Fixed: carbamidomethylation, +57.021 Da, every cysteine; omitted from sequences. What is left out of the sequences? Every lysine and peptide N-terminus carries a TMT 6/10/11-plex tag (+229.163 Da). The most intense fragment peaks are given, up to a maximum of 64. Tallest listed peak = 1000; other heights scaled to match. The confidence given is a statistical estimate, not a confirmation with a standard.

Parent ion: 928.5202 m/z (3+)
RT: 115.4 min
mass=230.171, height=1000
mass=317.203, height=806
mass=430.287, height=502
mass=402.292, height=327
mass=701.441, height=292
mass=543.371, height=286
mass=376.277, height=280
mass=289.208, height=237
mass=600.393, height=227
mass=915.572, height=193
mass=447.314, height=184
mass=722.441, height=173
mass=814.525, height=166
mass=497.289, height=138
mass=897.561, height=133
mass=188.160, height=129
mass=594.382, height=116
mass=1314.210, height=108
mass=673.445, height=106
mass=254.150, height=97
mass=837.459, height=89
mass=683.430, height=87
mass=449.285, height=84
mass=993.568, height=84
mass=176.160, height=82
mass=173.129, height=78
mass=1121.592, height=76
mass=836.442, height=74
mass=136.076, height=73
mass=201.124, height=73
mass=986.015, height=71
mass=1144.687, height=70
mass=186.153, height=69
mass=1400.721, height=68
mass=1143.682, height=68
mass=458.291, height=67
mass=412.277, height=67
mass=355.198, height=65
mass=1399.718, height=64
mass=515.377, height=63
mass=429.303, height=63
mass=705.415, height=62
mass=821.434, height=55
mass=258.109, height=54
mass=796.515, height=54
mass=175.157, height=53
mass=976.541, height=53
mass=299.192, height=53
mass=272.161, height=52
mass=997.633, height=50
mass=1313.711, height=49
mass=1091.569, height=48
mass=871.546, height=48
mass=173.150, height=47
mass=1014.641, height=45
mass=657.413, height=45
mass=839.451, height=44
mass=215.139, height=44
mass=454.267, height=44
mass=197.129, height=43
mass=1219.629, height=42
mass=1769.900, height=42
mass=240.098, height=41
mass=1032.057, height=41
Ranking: {"SILGTLTVEQIYQDRDQFAK": 0.99}
Molecular formula: C119[13C]8H205N29[15N]2O38
Matched intensity: 82%
Backbone bonds with an ion: 15 of 19
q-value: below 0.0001
Protein match: Flotillin-2 (Flot2, Q60634)
Protein positions: 113-132
Residues whose order the peaks leave open: Q10-I11, Y12-D14, R15-D16
What each peak is:
y1: 376.277
y2: 447.314
y3: 594.382
y4: 722.441
y6: 993.568
y6²⁺: 497.289
y9: 1399.718
y12: 1769.900
b1: 317.203
b2: 430.287
b3: 543.371
b4: 600.393
b5: 701.441
b6: 814.525
b7: 915.572
b8: 1014.641
b9: 1143.682
y2-H2O: 429.303
y4-NH3: 705.415
y6-NH3: 976.541
y7-NH3: 1091.569
y8-NH3: 1219.629
b2-H2O: 412.277
b5-H2O: 683.430
b6-H2O: 796.515
b7-H2O: 897.561
a1: 289.208
a2: 402.292
a3: 515.377
a5: 673.445
internal-TV-CO: 173.129
internal-TL-H2O: 197.129
internal-TV: 201.124
internal-TL: 215.139
internal-EQ-H2O: 240.098
internal-LGT-H2O: 254.150
internal-EQ: 258.109
internal-LGT: 272.161
immonium Y: 136.076
whole tag: 230.171
b9 13C: 1144.687
y9 13C: 1400.721

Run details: Material from Mus musculus was analysed. Peptides were generated by digestion with trypsin. Data were collected on Orbitrap Fusion Lumos.